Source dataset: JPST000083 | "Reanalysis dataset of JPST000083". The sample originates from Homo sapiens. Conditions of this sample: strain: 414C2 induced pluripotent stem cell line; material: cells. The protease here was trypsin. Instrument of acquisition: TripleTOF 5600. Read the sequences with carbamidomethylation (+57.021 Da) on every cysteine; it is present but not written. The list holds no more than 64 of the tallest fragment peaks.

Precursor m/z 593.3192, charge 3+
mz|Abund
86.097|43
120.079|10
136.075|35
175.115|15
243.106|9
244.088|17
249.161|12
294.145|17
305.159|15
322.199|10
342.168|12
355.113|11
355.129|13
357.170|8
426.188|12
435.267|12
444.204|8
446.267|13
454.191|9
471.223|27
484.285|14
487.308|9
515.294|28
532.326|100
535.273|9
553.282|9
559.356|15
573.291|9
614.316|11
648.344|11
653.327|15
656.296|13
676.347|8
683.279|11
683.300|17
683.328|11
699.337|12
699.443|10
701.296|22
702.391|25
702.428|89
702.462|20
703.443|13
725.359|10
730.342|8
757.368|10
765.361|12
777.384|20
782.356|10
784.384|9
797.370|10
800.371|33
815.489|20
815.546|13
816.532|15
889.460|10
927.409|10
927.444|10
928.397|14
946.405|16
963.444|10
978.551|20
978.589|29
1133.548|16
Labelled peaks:
y1+: 175.115
y3+: 435.267
y4+: 532.326
y6+: 702.428
y8+: 978.589
b6+: 701.296
b7+: 800.371
b8+: 963.444
b10+: 1133.548
y2-NH3+: 305.159
y4-NH3+: 515.294
b6-H2O+: 683.300
b7-H2O+: 782.356
b8-NH3+: 946.405
int QN: 243.106
Imm-L/I: 86.097
Imm-F: 120.079
Imm-Y: 136.075
Top hit: ETVQNEVYLGLPIFR (confidence 99%)
Calculated mass: 1776.9410 Da | Intensity explained: 46% | Backbone bonds with an ion: 8 of 14 | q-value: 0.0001 | Precursor neutral mass: 1776.936 Da | Residues whose order the peaks leave open: E1-E6, I13-F14